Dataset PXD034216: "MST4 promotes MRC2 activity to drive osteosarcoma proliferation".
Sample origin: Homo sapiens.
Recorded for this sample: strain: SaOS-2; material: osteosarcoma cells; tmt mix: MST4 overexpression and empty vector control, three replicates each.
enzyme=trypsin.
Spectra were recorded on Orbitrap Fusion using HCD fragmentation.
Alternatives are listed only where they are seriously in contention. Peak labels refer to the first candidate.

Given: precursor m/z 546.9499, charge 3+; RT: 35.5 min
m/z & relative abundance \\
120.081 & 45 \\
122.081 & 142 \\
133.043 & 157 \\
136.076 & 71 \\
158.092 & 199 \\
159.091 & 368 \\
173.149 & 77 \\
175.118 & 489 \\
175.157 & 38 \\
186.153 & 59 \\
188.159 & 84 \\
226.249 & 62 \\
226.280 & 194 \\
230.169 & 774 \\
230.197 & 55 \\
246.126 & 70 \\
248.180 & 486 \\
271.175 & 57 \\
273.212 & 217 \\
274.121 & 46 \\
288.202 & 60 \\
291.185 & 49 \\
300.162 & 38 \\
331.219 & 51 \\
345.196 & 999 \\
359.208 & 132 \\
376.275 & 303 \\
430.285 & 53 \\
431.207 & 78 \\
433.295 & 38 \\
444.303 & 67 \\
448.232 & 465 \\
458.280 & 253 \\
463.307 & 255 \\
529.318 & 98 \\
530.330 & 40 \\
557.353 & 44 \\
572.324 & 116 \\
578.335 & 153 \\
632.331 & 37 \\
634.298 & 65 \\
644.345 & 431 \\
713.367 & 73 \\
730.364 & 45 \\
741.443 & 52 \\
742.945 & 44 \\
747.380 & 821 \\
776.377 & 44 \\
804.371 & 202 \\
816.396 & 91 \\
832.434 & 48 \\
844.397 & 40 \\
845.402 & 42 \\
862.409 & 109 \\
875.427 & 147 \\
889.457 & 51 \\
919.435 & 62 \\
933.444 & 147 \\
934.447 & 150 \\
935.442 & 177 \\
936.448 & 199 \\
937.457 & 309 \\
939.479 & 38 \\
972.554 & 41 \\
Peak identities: 376.275 y1 +K(+229.16), 463.307 y2 +S, 578.335 y3 +D, 359.208 b1 +(+229.16)-E, 458.280 b2 +V, 572.324 b3 +N, 875.427 b6 +STD, 747.380 y4-NH3, 862.409 y5-NH3, 331.219 a1, 430.285 a2, 159.091 imm W, 230.169 tag ion
Ranked matches:
* (+229.16)-EVNSTDWDSK(+229.16)	0.99
Molecular formula: C65[13C]8H113N15[15N]2O25 | Share of listed intensity explained: 34% | Backbone bonds with an ion: 7 of 9 | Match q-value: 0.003 | Protein's organism: Homo sapiens | Order taken from the database: S4-D6